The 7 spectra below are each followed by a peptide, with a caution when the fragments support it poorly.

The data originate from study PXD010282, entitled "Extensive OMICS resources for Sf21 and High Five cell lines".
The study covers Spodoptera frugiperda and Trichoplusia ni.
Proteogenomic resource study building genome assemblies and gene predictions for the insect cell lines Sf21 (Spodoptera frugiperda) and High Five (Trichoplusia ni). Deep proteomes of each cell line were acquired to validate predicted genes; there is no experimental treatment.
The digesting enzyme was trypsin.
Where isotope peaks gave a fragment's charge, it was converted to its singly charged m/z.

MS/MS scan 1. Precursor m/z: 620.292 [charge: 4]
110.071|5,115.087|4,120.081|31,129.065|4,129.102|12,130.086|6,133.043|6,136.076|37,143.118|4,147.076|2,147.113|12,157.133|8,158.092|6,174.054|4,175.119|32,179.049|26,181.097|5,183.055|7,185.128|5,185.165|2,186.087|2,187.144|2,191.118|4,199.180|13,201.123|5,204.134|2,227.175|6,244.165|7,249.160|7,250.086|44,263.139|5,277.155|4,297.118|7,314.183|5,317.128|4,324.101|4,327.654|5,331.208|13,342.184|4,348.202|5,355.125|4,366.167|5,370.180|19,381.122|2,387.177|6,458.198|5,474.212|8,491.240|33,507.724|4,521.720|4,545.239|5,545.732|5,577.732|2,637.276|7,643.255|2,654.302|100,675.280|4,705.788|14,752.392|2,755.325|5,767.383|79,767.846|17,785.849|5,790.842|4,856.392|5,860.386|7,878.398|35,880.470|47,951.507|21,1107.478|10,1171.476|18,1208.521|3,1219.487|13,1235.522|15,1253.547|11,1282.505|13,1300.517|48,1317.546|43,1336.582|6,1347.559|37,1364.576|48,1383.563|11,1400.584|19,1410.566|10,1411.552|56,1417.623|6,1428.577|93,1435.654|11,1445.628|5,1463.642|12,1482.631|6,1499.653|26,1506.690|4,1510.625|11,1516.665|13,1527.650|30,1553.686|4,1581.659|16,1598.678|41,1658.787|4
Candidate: QGQYVPM[+15.9949]AIEEQVAIIYC[+57.0215]GVR plus a calcium ion in place of two protons (+37.947 Da), site not determined
Match confidence: 90%
Precursor neutral mass: 2477.139 Da
Ions assigned: 133.043 immonium C(cam), 136.076 immonium Y, 157.133 int AI-CO, 158.092 a_2, 175.119 y_1, 185.128 int AI, 186.087 b_2, 199.180 int II-CO, 227.175 int II, 249.160 int IY-CO, 263.139 int YV, 277.155 int IY, 297.118 b_3-NH3, 314.183 y_3-NH3, 317.128 int C[+57.0215]GV, 324.101 int YC[+57.0215], 327.654 y_5++, 331.208 y_3, 381.122 int YC[+57.0215]G, 474.212 y_4-NH3, 491.240 y_4, 637.276 y_5-NH3, 654.302 y_5, 767.383 y_6, 880.470 y_7, 951.507 y_8, 1107.478 b_10-CH4SO, 1171.476 b_10, 1282.505 b_11-H2O, 1300.517 b_11, 1364.576 b_12-CH4SO, 1400.584 a_12, 1410.566 b_12-H2O, 1411.552 b_12-NH3, 1428.577 b_12, 1463.642 b_13-CH4SO, 1499.653 a_13, 1510.625 b_13-NH3, 1527.650 b_13, 1581.659 b_14-NH3, 1598.678 b_14, 1658.787 y_14

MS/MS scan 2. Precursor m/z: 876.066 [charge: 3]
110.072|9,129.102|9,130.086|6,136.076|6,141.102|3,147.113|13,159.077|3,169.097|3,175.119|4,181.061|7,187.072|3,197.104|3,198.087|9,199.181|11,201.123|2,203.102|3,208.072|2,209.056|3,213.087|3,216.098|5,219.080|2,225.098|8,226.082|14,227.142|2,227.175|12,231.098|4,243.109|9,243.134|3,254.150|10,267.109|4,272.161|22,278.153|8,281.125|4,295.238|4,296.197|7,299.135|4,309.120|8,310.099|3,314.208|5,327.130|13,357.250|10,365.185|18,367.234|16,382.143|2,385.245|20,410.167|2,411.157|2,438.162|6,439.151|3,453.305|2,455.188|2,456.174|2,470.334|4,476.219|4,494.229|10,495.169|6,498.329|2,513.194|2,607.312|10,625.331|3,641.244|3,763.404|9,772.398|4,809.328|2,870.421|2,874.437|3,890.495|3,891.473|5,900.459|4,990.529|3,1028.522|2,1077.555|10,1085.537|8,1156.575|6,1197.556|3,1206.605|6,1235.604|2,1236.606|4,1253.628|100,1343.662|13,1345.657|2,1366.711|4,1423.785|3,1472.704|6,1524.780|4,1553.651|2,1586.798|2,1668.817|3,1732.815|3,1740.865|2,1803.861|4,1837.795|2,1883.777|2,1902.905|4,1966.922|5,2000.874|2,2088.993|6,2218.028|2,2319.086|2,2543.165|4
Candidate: QNTEGEYAM[+15.9949]LEHESVQGVIESMK via the M+1 peak
Match confidence: 99%
Formula: C109H173N29O42S2; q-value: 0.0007; Precursor neutral mass: 2625.176 Da (M+1 peak)
Ions assigned: 110.072 immonium H, 129.102 y_1-H2O, 130.086 y_1-NH3, 136.076 immonium Y, 147.113 y_1, 225.098 b_2-H2O, 226.082 b_2-NH3, 243.109 b_2, 278.153 y_2, 327.130 b_3-NH3, 365.185 y_3, 382.143 int YAM[+15.9949], 455.188 b_4-H2O, 456.174 b_4-NH3, 476.219 y_4-H2O, 494.229 y_4, 513.194 b_5-NH3, 607.312 y_5, 763.404 y_7, 809.328 b_14-H2O++, 874.437 y_8-NH3, 990.529 y_9, 1077.555 y_10, 1206.605 y_11, 1343.662 y_12, 1472.704 y_13, 1668.817 y_15-CH4SO, 1732.815 y_15, 1803.861 y_16, 1966.922 y_17, 2000.874 b_18-H2O, 2088.993 y_19-CH4SO, 2218.028 y_20-CH4SO, 2319.086 y_21-CH4SO

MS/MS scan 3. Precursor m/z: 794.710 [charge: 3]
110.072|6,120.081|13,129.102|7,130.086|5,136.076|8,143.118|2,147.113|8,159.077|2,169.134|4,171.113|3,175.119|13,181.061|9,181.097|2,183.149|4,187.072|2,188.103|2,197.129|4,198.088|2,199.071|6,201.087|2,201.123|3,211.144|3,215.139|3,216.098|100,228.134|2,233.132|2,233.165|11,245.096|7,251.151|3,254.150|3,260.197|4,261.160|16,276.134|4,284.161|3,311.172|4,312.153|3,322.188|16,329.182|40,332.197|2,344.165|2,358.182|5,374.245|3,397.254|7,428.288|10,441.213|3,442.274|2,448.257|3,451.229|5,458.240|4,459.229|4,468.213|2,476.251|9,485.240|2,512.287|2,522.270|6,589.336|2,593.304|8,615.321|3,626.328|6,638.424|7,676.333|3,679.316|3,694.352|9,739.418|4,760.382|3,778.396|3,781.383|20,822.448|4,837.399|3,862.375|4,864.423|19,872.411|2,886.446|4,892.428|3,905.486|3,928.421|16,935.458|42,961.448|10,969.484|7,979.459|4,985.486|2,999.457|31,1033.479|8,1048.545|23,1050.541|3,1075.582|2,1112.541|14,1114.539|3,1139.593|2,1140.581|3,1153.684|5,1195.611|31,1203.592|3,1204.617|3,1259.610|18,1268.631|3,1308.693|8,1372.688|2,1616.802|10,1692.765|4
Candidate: VPM[+15.9949]ITGYNSAEGLMM[+31.9898]LNDHLK
Match confidence: 20%
Other possibilities: VPM[+15.9949]ITGYNSAEGLM[+31.9898]MLNDHLK (15%); none of these (65%)
Localization is not certain.
Precursor neutral mass: 2381.108 Da
Ions assigned, assuming the first: 110.072 immonium H, 129.102 y_1-H2O, 130.086 y_1-NH3, 136.076 immonium Y, 147.113 y_1, 169.134 a_2, 197.129 b_2, 260.197 y_2, 344.165 b_3, 397.254 y_3, 512.287 y_4, 615.321 b_6, 626.328 y_5, 739.418 y_6, 760.382 b_7-H2O, 892.428 b_8, 961.448 b_9-H2O, 979.459 b_9, 1033.479 y_8, 1203.592 y_10

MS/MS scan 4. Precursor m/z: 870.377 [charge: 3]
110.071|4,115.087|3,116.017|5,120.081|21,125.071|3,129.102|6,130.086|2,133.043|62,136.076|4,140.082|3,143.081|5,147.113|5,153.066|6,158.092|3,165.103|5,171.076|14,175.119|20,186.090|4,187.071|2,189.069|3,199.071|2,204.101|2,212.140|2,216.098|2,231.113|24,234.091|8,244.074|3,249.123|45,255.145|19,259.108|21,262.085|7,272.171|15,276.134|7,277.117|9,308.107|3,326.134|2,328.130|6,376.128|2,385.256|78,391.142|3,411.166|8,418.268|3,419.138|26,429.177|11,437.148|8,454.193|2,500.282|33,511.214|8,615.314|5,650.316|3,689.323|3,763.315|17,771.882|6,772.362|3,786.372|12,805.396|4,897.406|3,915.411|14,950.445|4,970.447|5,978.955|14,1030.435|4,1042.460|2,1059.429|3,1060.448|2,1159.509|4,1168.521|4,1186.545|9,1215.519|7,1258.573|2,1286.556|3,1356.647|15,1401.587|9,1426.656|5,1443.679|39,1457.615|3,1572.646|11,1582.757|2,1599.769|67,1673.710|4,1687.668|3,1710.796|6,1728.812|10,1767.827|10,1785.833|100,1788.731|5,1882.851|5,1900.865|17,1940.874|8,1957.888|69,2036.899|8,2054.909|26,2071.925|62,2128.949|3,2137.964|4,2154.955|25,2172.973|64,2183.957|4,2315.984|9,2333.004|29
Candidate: EFC[+57.0215]TN[+0.9840]GNGEGVSGIRDEGNDDLPR
Match confidence: 98%
Formula: C104H161N33O44S; Precursor neutral mass: 2608.109 Da
Ions assigned: 120.081 immonium F, 133.043 immonium C(cam), 158.092 y_1-NH3, 175.119 y_1, 187.071 int GE, 234.091 int C[+57.0215]T-CO, 244.074 int C[+57.0215]T-H2O, 249.123 a_2, 255.145 y_2-NH3, 259.108 b_2-H2O, 262.085 int C[+57.0215]T, 272.171 y_2, 277.117 b_2, 308.107 int FC[+57.0215], 385.256 y_3, 419.138 b_3-H2O, 437.148 b_3, 500.282 y_4, 615.314 y_5, 650.316 y_11++, 771.882 y_14++, 786.372 y_7, 897.406 y_8-H2O, 915.411 y_8, 950.445 y_18++, 970.447 y_19-NH3++, 978.955 y_19++, 1030.435 y_9, 1186.545 y_10, 1356.647 y_12, 1426.656 y_13-NH3, 1443.679 y_13, 1599.769 y_15, 1710.796 y_16-H2O, 1728.812 y_16, 1767.827 y_17-H2O, 1785.833 y_17, 1882.851 y_18-NH3, 2054.909 y_20-NH3, 2071.925 y_20, 2154.955 y_21-H2O, 2172.973 y_21, 2315.984 y_22-NH3, 2333.004 y_22

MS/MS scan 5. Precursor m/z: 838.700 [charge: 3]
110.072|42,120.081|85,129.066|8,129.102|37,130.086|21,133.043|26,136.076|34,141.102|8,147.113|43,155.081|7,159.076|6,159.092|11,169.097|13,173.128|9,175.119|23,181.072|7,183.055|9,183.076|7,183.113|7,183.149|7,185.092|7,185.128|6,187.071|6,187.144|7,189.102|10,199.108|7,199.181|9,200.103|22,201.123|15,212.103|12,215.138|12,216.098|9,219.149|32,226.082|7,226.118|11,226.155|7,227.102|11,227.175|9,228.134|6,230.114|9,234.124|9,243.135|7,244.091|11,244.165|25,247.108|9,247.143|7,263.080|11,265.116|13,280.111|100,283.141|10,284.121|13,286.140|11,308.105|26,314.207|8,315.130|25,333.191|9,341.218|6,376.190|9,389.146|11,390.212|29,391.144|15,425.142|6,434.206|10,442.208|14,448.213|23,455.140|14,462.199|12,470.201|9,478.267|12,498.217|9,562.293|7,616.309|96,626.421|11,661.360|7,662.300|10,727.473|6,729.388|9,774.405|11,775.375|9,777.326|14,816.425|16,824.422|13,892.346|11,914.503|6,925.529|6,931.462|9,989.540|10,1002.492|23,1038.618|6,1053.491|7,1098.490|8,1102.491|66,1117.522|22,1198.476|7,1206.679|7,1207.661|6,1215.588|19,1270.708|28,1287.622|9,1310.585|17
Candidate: C[+57.0215]FM[+15.9949]TSQNHGFAVDADSLPEGWK via the M+1 peak
Match confidence: 98%
Formula: C109H157N29O36S2; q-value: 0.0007; Precursor neutral mass: 2513.078 Da (M+1 peak)
Ions assigned: 110.072 immonium H, 120.081 immonium F, 129.102 y_1-H2O, 130.086 y_1-NH3, 133.043 a_1, 147.113 y_1, 159.092 immonium W, 280.111 a_2, 286.140 int AVD, 308.105 b_2, 333.191 y_2, 390.212 y_3, 391.144 b_3-CH4SO, 455.140 b_3, 470.201 int PEGW, 616.309 y_5, 729.388 y_6, 816.425 y_7, 931.462 y_8, 1002.492 y_9, 1117.522 y_10, 1287.622 y_12

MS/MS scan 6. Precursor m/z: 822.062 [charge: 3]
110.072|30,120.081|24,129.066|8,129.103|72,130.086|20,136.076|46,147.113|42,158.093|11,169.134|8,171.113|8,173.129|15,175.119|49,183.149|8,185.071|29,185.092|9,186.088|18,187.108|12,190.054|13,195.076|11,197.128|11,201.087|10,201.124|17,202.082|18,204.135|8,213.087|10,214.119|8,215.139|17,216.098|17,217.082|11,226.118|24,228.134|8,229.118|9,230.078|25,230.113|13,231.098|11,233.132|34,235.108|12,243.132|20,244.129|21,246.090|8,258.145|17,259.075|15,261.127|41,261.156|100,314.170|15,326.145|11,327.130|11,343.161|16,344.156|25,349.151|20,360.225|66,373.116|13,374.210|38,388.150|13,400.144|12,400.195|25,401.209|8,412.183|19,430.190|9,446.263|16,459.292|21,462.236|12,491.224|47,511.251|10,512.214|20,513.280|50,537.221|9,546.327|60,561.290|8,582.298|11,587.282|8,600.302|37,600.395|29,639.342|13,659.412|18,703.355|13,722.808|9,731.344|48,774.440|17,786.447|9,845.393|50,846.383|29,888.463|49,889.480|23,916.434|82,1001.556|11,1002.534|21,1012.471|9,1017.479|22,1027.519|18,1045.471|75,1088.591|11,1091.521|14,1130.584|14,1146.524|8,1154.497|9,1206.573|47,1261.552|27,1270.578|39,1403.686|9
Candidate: RNEISMNAETDNSIN[+0.9840]DISVVNK
Match confidence: 45%
Other possibilities: RNEISMNAETDNSINDISVVNK via the M+1 peak (30%); RNEISMNAETDN[+0.9840]SINDISVVNK (10%)
Deamidation and a 13C precursor both add about 1 Da.
Precursor neutral mass: 2463.164 Da
Ions assigned, assuming the first: 129.103 y_1-H2O, 130.086 y_1-NH3, 147.113 y_1, 244.129 y_2-NH3, 261.156 y_2, 360.225 y_3, 400.195 b_3, 459.292 y_4, 513.280 b_4, 546.327 y_5, 582.298 b_5-H2O, 600.302 b_5, 659.412 y_6, 703.355 a_6, 722.808 b_13-H2O++, 731.344 b_6, 774.440 y_7, 845.393 b_7, 916.434 b_8, 1002.534 y_9, 1017.479 a_9, 1045.471 b_9, 1146.524 b_10, 1261.552 b_11

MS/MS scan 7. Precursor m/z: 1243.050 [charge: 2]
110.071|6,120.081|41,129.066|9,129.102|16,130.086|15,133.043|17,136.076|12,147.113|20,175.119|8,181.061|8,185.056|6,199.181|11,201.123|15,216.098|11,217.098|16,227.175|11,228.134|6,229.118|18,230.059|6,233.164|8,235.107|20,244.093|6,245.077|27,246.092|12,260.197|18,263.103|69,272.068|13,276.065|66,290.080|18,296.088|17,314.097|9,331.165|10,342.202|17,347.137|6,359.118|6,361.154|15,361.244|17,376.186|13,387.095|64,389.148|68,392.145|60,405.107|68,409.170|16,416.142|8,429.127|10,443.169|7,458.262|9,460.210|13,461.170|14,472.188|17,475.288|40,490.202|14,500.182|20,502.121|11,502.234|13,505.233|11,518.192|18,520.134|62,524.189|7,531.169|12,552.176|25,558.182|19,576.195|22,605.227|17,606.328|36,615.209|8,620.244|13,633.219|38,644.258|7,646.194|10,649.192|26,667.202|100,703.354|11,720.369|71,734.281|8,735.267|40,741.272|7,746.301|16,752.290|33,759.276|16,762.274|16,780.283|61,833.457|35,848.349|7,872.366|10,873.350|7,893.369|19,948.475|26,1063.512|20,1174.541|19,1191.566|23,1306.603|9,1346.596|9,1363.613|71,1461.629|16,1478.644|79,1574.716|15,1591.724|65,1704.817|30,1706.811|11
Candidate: FDEC[+57.0215]DIIIDGDQDDINMNTLK via the M+1 peak
Match confidence: 99%
Formula: C103H162N26O41S2; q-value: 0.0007; Precursor neutral mass: 2484.085 Da (M+1 peak)
Ions assigned: 120.081 immonium F, 129.102 y_1-H2O, 130.086 y_1-NH3, 133.043 immonium C(cam), 147.113 y_1, 199.181 int II-CO, 201.123 int DI-CO, 216.098 int NT, 227.175 int II, 228.134 int IN, 229.118 int DI, 235.107 a_2, 244.093 int DQ, 245.077 int DE, 246.092 int NM, 260.197 y_2, 263.103 b_2, 272.068 int EC[+57.0215]-H2O, 276.065 int C[+57.0215]D, 290.080 int EC[+57.0215], 342.202 int DII, 347.137 int MNT, 359.118 int DQD, 361.244 y_3, 387.095 int DEC[+57.0215]-H2O, 389.148 int C[+57.0215]DI, 392.145 b_3, 405.107 int DEC[+57.0215], 416.142 int DGDQ, 458.262 y_4-NH3, 475.288 y_4, 502.234 int C[+57.0215]DII, 518.192 int EC[+57.0215]DI, 520.134 int DEC[+57.0215]D, 552.176 b_4, 606.328 y_5, 649.192 b_5-H2O, 667.202 b_5, 720.369 y_6, 752.290 a_6, 762.274 b_6-H2O, 780.283 b_6, 833.457 y_7, 893.369 b_7, 948.475 y_8, 1063.512 y_9, 1174.541 y_10-NH3, 1191.566 y_10, 1306.603 y_11, 1346.596 y_12-NH3, 1363.613 y_12, 1461.629 y_13-NH3, 1478.644 y_13, 1591.724 y_14, 1704.817 y_15